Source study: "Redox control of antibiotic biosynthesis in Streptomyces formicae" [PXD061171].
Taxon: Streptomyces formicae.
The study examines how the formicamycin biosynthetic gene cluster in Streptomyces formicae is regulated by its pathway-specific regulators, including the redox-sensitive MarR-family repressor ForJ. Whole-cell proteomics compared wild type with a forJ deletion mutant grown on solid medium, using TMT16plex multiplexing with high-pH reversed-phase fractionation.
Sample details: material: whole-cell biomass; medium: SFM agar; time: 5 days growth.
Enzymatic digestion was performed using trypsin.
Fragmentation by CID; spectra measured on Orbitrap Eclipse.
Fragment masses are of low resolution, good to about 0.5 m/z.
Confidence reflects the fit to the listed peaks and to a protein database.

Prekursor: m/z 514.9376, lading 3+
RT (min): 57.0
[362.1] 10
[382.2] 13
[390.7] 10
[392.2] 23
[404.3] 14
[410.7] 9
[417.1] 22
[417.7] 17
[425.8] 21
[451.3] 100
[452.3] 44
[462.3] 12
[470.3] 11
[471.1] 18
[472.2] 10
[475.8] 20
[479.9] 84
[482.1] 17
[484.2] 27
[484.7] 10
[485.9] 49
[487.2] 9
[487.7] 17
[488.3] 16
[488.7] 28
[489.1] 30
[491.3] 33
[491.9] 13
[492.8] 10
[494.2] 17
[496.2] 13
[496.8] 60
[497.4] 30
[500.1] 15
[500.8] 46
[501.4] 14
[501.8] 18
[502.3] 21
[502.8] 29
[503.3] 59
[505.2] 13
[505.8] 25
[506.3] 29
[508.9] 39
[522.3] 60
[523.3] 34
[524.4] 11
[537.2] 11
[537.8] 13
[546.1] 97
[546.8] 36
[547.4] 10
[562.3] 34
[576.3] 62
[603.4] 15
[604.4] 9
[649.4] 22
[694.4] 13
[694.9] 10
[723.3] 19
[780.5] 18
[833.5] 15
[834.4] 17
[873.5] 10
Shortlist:
- (tmtpro)-VGDFGNSGIVHH (good, 90%)
Modifications: a TMTpro tag on the N-terminus
Chemical formula: C62[13C]7H104N18[15N]2O20
Theoretical neutral mass: 1541.7911 Da
Error: -0.1 ppm
Intensity explained: 18%
Source protein: L-lactate dehydrogenase (KY5_6713, A0A291QJ43)
Taxon: Streptomyces formicae
Observed mass: 1541.791 Da
Ions assigned: 392.2 y3+ | 505.2 y4+ | 562.3 y5+ | 649.4 y6+ | 382.2 y7++ | 410.7 y8++ | 484.2 y9++ | 404.3 b1+ | 723.3 b4+ | 780.5 b5+ | 491.3 b7++ | 694.4 b11++ | 576.3 b3+ or b9++